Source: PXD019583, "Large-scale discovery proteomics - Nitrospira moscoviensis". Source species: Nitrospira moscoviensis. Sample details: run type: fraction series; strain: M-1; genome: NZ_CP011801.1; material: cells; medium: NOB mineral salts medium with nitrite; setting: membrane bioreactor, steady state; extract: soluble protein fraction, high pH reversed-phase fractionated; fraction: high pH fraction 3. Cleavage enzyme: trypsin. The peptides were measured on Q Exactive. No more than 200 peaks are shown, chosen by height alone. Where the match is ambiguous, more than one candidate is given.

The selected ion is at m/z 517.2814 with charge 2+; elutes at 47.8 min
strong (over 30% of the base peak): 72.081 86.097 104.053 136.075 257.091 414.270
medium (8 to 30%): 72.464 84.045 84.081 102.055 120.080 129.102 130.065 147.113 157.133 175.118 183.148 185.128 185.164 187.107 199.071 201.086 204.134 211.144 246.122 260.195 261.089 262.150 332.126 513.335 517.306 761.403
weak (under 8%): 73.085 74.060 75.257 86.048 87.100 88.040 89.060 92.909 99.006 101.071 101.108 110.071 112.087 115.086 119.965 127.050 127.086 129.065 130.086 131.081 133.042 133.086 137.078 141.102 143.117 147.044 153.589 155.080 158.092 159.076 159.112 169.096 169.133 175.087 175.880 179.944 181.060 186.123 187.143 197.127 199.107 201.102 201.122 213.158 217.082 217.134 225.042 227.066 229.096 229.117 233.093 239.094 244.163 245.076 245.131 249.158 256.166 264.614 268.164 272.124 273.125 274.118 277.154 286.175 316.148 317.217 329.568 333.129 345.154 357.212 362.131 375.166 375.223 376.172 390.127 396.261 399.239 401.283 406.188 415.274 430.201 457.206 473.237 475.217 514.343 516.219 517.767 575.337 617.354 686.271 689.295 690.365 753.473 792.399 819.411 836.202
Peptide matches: {"EDYIVPIGK": "99%"}
Mods: none | Precursor error: -0.9 ppm | Matched intensity: 42% | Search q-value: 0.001 | From protein: 2-oxoisovalerate dehydrogenase, beta subunit (bkdAB, A0A0K2G6B2) | Protein positions: 192-200 | Protein's organism: Nitrospira moscoviensis | Observed mass: 1032.548 Da | Order taken from the database: E1-D2, Y3-I4
Peak identities: 72.08: imm V, 73.09: imm V M+1, 84.05: imm E-H2O, 84.08: imm K-NH3, 86.10: imm L/I, 87.10: imm L/I M+1, 88.04: imm D, 101.11: imm K, 102.06: a1, 129.10: y1-H2O, 130.09: y1-NH3, 136.08: imm Y, 137.08: imm Y M+1, 147.11: y1, 186.12: y2-H2O, 187.11: y2-NH3, 204.13: y2, 217.08: a2, 227.07: b2-H2O, 245.08: b2, 268.16: int. PIG, 317.22: y3, 390.13: b3-H2O, 396.26: y4-H2O, 414.27: y4, 415.27: y4 M+1, 513.34: y5, 514.34: y5 M+1